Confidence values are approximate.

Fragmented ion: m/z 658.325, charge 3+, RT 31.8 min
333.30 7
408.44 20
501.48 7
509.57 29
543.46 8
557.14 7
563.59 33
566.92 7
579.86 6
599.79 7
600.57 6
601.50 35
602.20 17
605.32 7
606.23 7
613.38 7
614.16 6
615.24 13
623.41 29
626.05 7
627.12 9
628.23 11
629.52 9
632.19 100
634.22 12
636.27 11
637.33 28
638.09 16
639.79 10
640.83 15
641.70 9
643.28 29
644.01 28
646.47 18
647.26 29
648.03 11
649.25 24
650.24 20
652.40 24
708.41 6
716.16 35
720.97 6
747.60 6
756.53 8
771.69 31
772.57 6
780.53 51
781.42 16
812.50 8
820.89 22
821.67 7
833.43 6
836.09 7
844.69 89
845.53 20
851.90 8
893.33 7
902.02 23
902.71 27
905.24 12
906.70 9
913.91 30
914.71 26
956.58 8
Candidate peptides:
1) (cam)-LDKENAIDRAEQAEADK - 0.45
2) (cam)-LDKENALDRAEQAEADK - 0.45
3) something unlisted - 0.10
Mass alone cannot separate the I and L versions.
Measured neutral mass: 1971.953 Da
Marked peaks, assuming the first: 333.30 y3, 509.57 y9++, 543.46 b4, 563.59 y15+++, 566.92 y10++, 623.41 y11++, 643.28 y6-H2O, 652.40 prec-H2O+++, 716.16 y13++, 720.97 b12++, 756.53 b13++, 780.53 y14++, 820.89 b14++, 844.69 y15++, 902.02 y16++, 913.91 b16++, 956.58 b8

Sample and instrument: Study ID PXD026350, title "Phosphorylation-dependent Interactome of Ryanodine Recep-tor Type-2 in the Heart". Sample from Mus musculus. Experimental condition: material: heart ventricle lysate; treatment: no antibody (beads only). Protease used: trypsin. Spectra were acquired by CID fragmentation; the instrument was LTQ Orbitrap Discovery. MS2 resolution: low (0.5 m/z tolerance).